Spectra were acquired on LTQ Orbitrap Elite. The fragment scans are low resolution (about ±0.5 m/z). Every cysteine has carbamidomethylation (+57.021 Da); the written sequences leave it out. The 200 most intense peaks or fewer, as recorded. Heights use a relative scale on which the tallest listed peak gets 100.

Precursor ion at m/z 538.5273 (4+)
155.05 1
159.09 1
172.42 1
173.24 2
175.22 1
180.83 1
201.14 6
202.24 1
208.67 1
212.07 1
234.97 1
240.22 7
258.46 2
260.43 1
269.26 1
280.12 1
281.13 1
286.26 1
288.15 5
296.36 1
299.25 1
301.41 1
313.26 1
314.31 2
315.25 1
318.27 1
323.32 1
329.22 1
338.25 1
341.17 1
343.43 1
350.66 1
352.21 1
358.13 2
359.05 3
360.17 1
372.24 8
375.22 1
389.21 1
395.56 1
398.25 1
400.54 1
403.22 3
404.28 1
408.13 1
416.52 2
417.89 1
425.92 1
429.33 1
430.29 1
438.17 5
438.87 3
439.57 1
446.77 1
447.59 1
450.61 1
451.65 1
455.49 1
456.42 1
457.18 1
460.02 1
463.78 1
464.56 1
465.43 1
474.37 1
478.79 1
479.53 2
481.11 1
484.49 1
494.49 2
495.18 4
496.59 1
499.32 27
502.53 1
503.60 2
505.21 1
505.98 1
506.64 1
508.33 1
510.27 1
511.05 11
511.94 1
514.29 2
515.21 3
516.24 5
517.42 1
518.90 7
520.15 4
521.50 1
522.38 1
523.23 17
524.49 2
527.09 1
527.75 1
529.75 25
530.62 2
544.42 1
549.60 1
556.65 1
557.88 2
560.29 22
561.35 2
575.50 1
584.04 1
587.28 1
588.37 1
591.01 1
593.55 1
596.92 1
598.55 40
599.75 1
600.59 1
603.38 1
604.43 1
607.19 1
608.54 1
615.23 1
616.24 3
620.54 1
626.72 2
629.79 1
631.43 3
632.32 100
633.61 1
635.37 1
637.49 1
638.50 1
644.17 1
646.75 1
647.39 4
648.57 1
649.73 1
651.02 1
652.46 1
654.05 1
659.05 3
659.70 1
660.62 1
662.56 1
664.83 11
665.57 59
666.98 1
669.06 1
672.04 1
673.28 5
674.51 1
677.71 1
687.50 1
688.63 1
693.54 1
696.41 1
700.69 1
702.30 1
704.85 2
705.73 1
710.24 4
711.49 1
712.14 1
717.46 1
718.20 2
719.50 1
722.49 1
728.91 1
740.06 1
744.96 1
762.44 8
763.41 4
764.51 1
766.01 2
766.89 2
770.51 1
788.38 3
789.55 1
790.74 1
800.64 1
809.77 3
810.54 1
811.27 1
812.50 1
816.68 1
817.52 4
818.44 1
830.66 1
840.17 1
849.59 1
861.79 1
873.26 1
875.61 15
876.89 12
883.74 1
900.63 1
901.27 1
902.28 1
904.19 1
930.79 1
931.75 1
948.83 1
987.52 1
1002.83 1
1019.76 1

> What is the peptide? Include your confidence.
1. GTVTDFPGFDGRADAEVLRK - 0.90
2. (ac)-SLTGIEYKPVSATGAEDKDK - 0.10
More than one sequence is compatible with the scan.

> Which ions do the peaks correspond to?
240.22 b3-H2O | 359.05 b4 | 360.17 b4 M+1 | 511.05 y14³⁺ | 515.21 y4 | 529.75 y9²⁺ | 560.29 y15³⁺ | 598.55 y16³⁺ | 632.32 y17³⁺

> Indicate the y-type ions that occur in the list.
y4, y9, y14, y15, y16 and y17.

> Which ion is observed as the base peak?
m/z 632.32 corresponds to y17³⁺, i.e. the last 17 residues (TDFPGFDGRADAEVLRK), charge 3+.